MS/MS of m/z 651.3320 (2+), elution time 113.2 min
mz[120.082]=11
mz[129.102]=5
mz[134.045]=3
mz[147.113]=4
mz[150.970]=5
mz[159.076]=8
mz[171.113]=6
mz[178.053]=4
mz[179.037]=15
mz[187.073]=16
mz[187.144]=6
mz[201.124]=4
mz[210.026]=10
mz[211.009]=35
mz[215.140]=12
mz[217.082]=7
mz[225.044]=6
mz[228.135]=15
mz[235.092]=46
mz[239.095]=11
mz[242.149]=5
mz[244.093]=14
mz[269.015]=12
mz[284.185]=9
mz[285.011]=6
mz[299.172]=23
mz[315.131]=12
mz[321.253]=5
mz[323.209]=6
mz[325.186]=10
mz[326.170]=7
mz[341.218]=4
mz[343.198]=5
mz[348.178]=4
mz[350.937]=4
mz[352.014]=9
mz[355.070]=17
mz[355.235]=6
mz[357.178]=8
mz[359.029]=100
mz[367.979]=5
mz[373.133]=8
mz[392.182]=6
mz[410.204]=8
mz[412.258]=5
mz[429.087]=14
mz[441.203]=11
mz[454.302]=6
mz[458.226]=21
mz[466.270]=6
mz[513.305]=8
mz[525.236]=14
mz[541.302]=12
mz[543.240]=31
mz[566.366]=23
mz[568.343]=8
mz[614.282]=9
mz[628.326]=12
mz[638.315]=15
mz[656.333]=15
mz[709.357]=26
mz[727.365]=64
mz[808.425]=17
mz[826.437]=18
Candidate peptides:
#1 DAGEGLLAVQITD [0.99]
Precursor mass error: -1.2 ppm
Explained intensity: 48%
Cleavages seen: 10 of 12
Observed mass: 1300.649 Da
Specificity: one end was not made by the enzyme
Order taken from the database: D1-A2, G5-L6
Peak assignments: [(727.37, "b8"), (235.09, "y2"), (543.24, "b6"), (709.36, "b8-18"), (299.17, "internal AVQ"), (458.23, "y4-18"), (826.44, "b9"), (808.43, "b9-18"), (187.07, "b2"), (656.33, "b7"), (638.32, "b7-18"), (525.24, "b6-18"), (244.09, "b3"), (315.13, "internal AGEG"), (628.33, "y6-18"), (325.19, "internal QIT-18"), (159.08, "a2"), (357.18, "internal GEGL"), (373.13, "b4"), (217.08, "y2-18"), (355.24, "internal GLLA"), (343.20, "internal QIT"), (412.26, "internal LAVQ"), (341.22, "internal VQI"), (348.18, "y3"), (134.05, "y1")]

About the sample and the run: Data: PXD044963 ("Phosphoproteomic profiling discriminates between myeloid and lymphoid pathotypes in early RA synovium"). Derived from Homo sapiens. Enzyme: trypsin. The measurements were made on Q Exactive.